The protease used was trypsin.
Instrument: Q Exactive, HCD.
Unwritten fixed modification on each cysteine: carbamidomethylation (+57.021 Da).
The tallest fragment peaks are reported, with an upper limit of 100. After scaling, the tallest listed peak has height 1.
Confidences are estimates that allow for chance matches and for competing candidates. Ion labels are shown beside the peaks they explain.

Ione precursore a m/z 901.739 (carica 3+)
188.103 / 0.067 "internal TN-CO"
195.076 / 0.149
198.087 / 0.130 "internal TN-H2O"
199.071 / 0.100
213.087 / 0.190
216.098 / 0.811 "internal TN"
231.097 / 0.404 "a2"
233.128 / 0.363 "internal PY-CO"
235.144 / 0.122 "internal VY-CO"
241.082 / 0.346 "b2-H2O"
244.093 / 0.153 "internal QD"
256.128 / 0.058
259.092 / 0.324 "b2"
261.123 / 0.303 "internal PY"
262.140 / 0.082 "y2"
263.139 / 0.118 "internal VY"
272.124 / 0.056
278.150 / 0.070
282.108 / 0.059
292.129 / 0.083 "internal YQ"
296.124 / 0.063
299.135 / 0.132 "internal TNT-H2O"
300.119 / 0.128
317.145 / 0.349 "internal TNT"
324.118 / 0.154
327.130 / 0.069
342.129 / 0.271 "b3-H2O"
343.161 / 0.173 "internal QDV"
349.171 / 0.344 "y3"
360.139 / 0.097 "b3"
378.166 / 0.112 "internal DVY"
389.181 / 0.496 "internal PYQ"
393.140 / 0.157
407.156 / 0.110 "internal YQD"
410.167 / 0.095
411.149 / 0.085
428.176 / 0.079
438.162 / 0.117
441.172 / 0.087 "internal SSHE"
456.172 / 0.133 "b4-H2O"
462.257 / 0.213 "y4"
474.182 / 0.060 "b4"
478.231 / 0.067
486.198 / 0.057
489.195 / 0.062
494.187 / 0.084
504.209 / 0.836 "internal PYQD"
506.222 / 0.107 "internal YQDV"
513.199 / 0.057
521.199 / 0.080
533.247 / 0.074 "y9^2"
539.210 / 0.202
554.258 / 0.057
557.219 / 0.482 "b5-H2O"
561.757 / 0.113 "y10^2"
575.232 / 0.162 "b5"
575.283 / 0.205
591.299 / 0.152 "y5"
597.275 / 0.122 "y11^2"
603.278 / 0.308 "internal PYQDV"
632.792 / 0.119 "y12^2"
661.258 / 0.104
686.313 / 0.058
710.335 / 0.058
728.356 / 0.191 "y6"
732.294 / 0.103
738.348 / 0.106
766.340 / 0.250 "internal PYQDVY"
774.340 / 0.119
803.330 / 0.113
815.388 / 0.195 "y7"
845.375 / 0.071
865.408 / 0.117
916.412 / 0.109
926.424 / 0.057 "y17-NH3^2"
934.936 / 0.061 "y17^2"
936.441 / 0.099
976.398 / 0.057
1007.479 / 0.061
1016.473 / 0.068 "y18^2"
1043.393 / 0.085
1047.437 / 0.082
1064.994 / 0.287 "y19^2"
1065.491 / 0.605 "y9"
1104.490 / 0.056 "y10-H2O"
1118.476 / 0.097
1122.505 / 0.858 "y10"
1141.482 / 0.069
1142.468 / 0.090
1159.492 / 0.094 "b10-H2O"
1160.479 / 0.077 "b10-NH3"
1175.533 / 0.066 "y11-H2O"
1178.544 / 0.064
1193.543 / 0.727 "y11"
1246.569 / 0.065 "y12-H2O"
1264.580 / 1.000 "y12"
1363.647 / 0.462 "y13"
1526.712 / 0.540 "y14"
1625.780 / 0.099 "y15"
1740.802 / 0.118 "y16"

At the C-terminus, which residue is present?
K, that is, lysine.

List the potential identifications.
EETNTPYQDVYVAAGYSSHEISDK
Probability correct: 99%
Close rivals: none